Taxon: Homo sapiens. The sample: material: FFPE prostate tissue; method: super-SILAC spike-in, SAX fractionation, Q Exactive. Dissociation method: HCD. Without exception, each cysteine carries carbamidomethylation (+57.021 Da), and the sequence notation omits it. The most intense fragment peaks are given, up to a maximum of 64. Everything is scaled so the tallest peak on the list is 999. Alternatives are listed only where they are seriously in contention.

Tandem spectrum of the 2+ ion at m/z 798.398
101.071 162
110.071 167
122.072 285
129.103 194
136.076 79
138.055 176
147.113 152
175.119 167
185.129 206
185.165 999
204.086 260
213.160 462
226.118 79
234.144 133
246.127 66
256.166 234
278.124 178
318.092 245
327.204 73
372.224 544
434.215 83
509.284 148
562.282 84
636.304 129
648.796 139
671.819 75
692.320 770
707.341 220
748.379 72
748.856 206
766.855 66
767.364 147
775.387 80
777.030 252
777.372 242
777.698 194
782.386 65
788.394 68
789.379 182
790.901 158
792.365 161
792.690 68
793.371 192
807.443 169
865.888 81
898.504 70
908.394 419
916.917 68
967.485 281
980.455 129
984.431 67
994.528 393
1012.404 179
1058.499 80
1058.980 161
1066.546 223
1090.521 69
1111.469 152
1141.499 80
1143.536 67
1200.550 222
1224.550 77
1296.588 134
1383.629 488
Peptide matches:
* VISN[Deamidated]DVCAQVHPQK [99%]
Modifications: deamidation on N4 | Monoisotopic mass: 1594.7773 Da | Intensity explained: 47% | Protein: Prostate-specific antigen (KLK3, P07288) | Position in protein: 178-191 | Protein's organism: Homo sapiens | Residues whose order the peaks leave open: N4-D5, A8-V10, P12-Q13
Annotation:
101.071 162 Imm-Q
110.071 167 Imm-H
122.072 285 ?
129.103 194 y1-H2O
136.076 79 ?
138.055 176 ?
147.113 152 y1
175.119 167 ?
185.129 206 ?
185.165 999 a2
204.086 260 ?
213.160 462 b2
226.118 79 internal-PQ
234.144 133 ?
246.127 66 ?
256.166 234 ?
278.124 178 ?
318.092 245 internal-SN[Deamidated]D
327.204 73 ?
372.224 544 y3
434.215 83 ?
509.284 148 y4
562.282 84 ?
636.304 129 ?
648.796 139 y11++
671.819 75 ?
692.320 770 y12++
707.341 220 ?
748.379 72 ?
748.856 206 y13++
766.855 66 ?
767.364 147 ?
775.387 80 ?
777.030 252 ?
777.372 242 ?
777.698 194 ?
782.386 65 ?
788.394 68 ?
789.379 182 p-H2O++
790.901 158 ?
792.365 161 ?
792.690 68 ?
793.371 192 ?
807.443 169 y7
865.888 81 ?
898.504 70 ?
908.394 419 ?
916.917 68 ?
967.485 281 y8
980.455 129 ?
984.431 67 ?
994.528 393 ?
1012.404 179 ?
1058.499 80 ?
1058.980 161 ?
1066.546 223 y9
1090.521 69 ?
1111.469 152 ?
1141.499 80 ?
1143.536 67 ?
1200.550 222 ?
1224.550 77 b11
1296.588 134 y11
1383.629 488 y12